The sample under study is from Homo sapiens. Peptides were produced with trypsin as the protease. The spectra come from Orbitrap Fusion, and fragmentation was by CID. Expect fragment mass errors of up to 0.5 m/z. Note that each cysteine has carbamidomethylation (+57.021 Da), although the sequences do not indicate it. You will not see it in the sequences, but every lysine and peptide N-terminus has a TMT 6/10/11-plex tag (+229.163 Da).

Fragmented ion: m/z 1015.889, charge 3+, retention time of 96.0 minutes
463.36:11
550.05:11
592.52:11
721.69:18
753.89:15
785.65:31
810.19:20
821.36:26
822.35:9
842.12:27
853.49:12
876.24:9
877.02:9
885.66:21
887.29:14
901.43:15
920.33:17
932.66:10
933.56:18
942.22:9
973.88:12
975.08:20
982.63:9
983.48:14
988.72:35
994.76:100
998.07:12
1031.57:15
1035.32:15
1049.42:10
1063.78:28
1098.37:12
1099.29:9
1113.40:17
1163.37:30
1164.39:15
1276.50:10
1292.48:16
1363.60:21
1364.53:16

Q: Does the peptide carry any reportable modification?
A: Yes. Modification entry: oxidation on M8.

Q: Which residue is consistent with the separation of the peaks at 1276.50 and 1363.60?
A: The spacing of 87.10 matches serine (S), whose residue mass is 87.03.

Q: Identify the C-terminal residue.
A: That is lysine (K).

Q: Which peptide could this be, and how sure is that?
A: GNKEPNPM(+15.99)VQLSIQDVTQESK, probability 0.99

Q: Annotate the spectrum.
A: 463.36: y2 +SK, 821.36: y5 +TQE, 920.33: y6 +V, 1035.32: y7 +D, 1163.37: y8 +Q, 1276.50: y9 +I, 1363.60: y10 +S, 1031.57: y16^2, 887.29: b4, 1098.37: b6 +PN, 785.65: b10^2, 842.12: b11^2 +L, 885.66: b12^2 +S, 942.22: b13^2 +I, 1063.78: b15^2 +QD, 1113.40: b16^2 +V, 1292.48: b19^2 +TQE, 822.35: y5 M+1, 1099.29: b6 M+1, 1164.39: y8 M+1, 1364.53: y10 M+1

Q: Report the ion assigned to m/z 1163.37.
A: m/z 1163.37 is labelled y8, which refers to the last 8 residues (QDVTQESK), charge 1+.

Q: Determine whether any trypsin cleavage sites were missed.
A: 1, namely after K3.

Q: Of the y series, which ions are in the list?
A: y2, y5, y6, y7, y8, y9, y10 and y16.

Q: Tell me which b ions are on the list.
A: b4, b6, b10, b11, b12, b13, b15, b16 and b19.